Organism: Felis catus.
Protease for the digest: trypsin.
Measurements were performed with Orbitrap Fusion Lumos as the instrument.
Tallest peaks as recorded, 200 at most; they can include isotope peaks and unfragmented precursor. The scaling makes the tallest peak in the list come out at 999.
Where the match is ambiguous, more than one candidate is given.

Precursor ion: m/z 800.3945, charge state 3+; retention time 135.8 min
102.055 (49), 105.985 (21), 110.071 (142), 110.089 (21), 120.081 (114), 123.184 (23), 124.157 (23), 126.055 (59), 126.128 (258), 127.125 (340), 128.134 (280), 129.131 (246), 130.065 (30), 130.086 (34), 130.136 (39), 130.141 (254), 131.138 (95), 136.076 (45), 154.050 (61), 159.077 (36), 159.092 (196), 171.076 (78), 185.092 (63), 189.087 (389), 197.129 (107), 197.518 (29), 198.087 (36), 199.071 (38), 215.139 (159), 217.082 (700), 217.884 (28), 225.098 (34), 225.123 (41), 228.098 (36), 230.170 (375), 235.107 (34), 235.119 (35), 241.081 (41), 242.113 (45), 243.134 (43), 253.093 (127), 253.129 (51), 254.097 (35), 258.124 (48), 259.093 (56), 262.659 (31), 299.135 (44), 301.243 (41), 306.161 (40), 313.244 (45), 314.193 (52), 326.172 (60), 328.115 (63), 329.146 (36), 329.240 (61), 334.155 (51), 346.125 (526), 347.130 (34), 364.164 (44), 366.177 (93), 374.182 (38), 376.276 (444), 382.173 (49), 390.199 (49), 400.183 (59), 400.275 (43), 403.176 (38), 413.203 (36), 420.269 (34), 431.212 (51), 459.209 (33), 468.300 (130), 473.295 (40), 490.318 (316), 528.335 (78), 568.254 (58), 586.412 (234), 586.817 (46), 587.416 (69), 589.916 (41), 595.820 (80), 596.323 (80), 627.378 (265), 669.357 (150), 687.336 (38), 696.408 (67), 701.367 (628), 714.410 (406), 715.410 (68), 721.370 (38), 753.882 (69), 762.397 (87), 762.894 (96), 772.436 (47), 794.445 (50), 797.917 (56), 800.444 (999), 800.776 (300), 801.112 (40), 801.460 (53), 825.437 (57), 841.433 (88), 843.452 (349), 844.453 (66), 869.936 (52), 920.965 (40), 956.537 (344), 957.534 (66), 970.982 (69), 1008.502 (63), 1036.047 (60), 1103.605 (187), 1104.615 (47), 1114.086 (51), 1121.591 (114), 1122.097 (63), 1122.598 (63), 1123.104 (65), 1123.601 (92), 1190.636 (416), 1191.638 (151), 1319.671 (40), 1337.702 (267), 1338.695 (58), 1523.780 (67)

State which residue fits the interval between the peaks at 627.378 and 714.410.
The peaks are 87.032 apart, matching serine (S) with residue mass 87.032.

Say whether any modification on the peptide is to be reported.
Yes: a TMT 6/10/11-plex tag on K19.

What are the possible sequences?
SEEITTGSAWFSFLESHNK(+229.16)
Estimated probability: 99%
Alternative assignments: -

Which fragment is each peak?
102.055 [immonium E] | 110.071 [immonium H] | 120.081 [immonium F] | 126.128 [reporter ion] | 127.125 [reporter ion] | 128.134 [reporter ion] | 129.131 [reporter ion] | 130.136 [reporter ion] | 130.141 [reporter ion] | 131.138 [reporter ion] | 159.077 [int(TG)] | 159.092 [immonium W] | 189.087 [a2] | 197.129 [int(IT-18)] | 199.071 [b2-18] | 215.139 [int(IT)] | 217.082 [b2] | 225.098 [int(SH)] | 225.123 [int(EI-18)] | 230.170 [intact tag] | 235.107 [int(FS)] | 241.081 [int(EE-18)] | 243.134 [int(EI)] | 258.124 [int(AW)] | 259.093 [int(EE)] | 306.161 [int(WF-28)] | 314.193 [y3^2] | 328.115 [b3-18] | 334.155 [int(WF)] | 346.125 [b3] | 347.130 [b3 iso1] | 376.276 [y1] | 390.199 [int(FLE)] | 431.212 [a4] | 459.209 [b4] | 473.295 [y2-17] | 490.318 [y2] | 568.254 [int(WFSF)] | 586.817 [y8-18^2] | 595.820 [y8^2] | 596.323 [y8^2 iso1] | 627.378 [y3] | 669.357 [y9^2] | 714.410 [y4] | 715.410 [y4 iso1] | 753.882 [y10-17^2] | 762.397 [y10^2] | 762.894 [y10^2 iso1] | 797.917 [y11^2] | 825.437 [y5-18] | 841.433 [y12^2] | 843.452 [y5] | 844.453 [y5 iso1] | 869.936 [y13^2] | 956.537 [y6] | 957.534 [y6 iso1] | 970.982 [y15^2] | 1103.605 [y7] | 1104.615 [y7 iso1] | 1190.636 [y8] | 1191.638 [y8 iso1] | 1337.702 [y9] | 1338.695 [y9 iso1] | 1523.780 [y10]